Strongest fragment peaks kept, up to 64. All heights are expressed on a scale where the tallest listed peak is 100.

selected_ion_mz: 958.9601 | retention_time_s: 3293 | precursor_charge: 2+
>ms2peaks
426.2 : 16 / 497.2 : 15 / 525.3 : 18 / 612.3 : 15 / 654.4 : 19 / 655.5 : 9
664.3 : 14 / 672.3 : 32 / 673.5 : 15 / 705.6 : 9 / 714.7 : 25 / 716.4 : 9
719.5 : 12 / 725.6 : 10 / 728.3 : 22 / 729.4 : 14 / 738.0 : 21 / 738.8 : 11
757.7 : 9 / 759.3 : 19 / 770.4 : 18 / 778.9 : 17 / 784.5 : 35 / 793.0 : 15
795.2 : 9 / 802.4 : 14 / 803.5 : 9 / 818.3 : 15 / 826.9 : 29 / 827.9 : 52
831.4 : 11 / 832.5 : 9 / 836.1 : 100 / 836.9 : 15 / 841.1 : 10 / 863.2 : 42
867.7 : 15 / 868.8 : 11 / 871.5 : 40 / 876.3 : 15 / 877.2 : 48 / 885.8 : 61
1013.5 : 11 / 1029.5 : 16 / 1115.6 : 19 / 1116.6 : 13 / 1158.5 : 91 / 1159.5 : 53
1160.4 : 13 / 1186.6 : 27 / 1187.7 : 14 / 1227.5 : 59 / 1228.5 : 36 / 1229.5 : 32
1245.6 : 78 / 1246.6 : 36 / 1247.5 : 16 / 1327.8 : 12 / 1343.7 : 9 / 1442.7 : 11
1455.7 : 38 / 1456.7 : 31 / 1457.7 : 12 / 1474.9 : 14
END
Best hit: ANAADC[+57.0215]KARAESPITNVE - 0.99
Modified residues: carbamidomethylation on C6; Theoretical neutral mass: 1915.9058 Da; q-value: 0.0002; Source protein: Probable 5-methyltetrahydropteroyltriglutamate--homocysteine methyltransferase (met26, Q9UT19); Neutral mass: 1915.906 Da
Assignments:
672.3,y6
759.3,y7
1115.6,y10
1186.6,y11
1474.9,y13
738.0,y13^2+
802.4,b8
1029.5,b10
1158.5,b11
1245.6,b12
1455.7,b14
836.1,b16^2+
885.8,b17^2+
654.4,y6-H2O
426.2,b5-NH3
1227.5,b12-H2O
655.5,y6-H2O M+1
673.5,y6 M+1
803.5,b8 M+1
1116.6,y10 M+1
1159.5,b11 M+1
1187.7,y11 M+1
1228.5,b12-H2O M+1
1246.6,b12 M+1
1456.7,b14 M+1

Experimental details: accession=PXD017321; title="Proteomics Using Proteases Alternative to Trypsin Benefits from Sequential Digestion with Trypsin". Organism: Schizosaccharomyces pombe OY26. Sample conditions: strain: oy26; material: whole cell lysate; extract: in-gel digest with GluC. Protease: Glu-C. Acquired on LTQ Orbitrap Elite with CID. Fragment m/z values are accurate only to about 0.5.